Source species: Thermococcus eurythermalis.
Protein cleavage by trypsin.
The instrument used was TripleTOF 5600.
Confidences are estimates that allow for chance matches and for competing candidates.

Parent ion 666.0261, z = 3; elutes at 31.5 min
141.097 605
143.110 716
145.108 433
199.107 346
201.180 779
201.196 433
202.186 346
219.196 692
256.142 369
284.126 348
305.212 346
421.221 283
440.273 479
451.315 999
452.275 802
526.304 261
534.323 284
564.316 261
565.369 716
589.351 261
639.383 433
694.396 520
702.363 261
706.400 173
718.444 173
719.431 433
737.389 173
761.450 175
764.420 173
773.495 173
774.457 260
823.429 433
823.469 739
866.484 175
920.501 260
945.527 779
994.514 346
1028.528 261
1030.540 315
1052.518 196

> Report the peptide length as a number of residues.
Peptide length = 12 residues.

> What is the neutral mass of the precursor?
Neutral mass = 3 × (m/z − 1.00728) = 1995.056 Da.

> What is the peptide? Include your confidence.
[+304.2054]-FLEEPMPEGPNK[+304.2054] (confidence 99%)

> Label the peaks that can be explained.
284.126 PEG internal, 305.212 tag ion, 451.315 y1, 452.275 b1, 565.369 b2, 694.396 b3, 719.431 y4, 823.469 b4, 920.501 b5, 945.527 y6

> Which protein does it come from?
Aldehyde:ferredoxin oxidoreductase (TEU_06620, A0A097QU58), residues 555 to 566.

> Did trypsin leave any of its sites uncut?
There are none.

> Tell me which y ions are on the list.
y1, y4 and y6.